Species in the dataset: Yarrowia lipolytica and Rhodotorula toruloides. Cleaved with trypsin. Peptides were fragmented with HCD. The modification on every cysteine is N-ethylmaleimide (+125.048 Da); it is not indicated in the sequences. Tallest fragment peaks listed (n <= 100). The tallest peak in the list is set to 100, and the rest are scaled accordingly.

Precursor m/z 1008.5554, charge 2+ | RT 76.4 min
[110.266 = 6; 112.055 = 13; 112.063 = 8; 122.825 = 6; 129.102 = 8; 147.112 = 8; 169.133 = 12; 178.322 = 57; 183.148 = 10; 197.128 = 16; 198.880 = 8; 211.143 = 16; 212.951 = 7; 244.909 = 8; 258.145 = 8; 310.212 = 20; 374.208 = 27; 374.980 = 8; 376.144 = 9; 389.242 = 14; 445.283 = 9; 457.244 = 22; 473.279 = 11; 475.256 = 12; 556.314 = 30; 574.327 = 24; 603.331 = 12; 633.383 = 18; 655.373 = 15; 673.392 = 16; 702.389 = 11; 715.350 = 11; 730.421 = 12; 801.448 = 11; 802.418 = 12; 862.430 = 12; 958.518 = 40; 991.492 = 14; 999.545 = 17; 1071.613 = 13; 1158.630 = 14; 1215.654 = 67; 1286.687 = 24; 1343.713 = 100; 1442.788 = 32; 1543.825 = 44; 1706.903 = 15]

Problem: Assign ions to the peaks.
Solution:
129.102 → y(1)-H2O
147.112 → y(1)
169.133 → a(2)
183.148 → internal PL-CO
197.128 → b(2)
211.143 → internal PL
258.145 → y(2)-H2O
310.212 → b(3)
374.208 → internal PLY
389.242 → y(3)
445.283 → a(4)
473.279 → b(4)
475.256 → internal PLYT
556.314 → b(5)-H2O
574.327 → b(5)
603.331 → y(5)
655.373 → b(6)-H2O
673.392 → b(6)
730.421 → b(7)
801.448 → b(8)
802.418 → y(7)
958.518 → y(9)
999.545 → prec-H2O^2
1071.613 → y(10)
1158.630 → y(11)
1215.654 → y(12)
1286.687 → y(13)
1343.713 → y(14)
1442.788 → y(15)
1543.825 → y(16)
1706.903 → y(17)

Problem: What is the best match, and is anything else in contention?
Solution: VPLYTVGAGSLGVQADVLEK
Match probability: 99%